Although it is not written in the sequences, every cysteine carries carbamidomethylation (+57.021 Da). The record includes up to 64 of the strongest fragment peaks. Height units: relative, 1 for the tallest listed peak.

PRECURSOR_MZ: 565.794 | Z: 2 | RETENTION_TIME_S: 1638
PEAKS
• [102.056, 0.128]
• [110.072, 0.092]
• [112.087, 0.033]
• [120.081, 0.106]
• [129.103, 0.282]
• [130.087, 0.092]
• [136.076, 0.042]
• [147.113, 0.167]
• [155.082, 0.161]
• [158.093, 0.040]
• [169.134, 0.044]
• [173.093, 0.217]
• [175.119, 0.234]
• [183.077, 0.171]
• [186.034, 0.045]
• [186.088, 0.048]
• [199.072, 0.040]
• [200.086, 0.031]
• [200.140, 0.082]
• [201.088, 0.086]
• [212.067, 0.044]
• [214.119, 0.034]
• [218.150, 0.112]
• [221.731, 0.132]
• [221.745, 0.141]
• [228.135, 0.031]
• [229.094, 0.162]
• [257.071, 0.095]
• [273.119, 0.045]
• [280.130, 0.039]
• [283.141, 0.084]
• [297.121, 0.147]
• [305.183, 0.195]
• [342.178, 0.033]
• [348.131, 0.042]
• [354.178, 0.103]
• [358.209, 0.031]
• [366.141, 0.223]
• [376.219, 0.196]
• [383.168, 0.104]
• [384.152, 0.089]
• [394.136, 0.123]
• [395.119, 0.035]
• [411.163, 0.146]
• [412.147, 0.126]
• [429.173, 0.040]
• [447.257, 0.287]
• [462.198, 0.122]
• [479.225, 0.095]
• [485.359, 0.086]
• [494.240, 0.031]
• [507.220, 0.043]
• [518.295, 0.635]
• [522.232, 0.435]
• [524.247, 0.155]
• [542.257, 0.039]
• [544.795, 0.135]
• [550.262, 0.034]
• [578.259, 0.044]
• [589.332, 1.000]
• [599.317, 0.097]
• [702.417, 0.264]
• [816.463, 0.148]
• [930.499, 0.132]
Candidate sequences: {"EANNLAAAASAK": "99%"}
Modifications: none | Molecular formula: C46H79N15O18 | Calculated monoisotopic mass: 1129.5728 Da | Intensity explained: 62% | Cleavages seen: 10 of 11 | Protein: Atlastin-3 (ATL3, Q6DD88) | Protein positions: 349-360 | Protein's organism: Homo sapiens | Observed mass: 1129.573 Da | Order not fixed by the main ion series: E1-A2
Labelled peaks: 147.113 -> y1; 218.150 -> y2; 305.183 -> y3; 376.219 -> y4; 447.257 -> y5; 518.295 -> y6; 589.332 -> y7; 702.417 -> y8; 816.463 -> y9; 930.499 -> y10; 201.088 -> b2; 429.173 -> b4; 542.257 -> b5; 129.103 -> y1-H2O; 130.087 -> y1-NH3; 200.140 -> y2-H2O; 358.209 -> y4-H2O; 183.077 -> b2-H2O; 297.121 -> b3-H2O; 411.163 -> b4-H2O; 412.147 -> b4-NH3; 524.247 -> b5-H2O; 102.056 -> a1; 173.093 -> a2; 158.093 -> int. AN-CO; 186.088 -> int. AN; 214.119 -> int. AAA; 228.135 -> int. NL; 229.094 -> int. NN; 342.178 -> int. NNL

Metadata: Origin (species): Homo sapiens. The sample: material: bladder tissue; method: LC-MS/MS, Q Exactive HF. Fragmentation was carried out by HCD.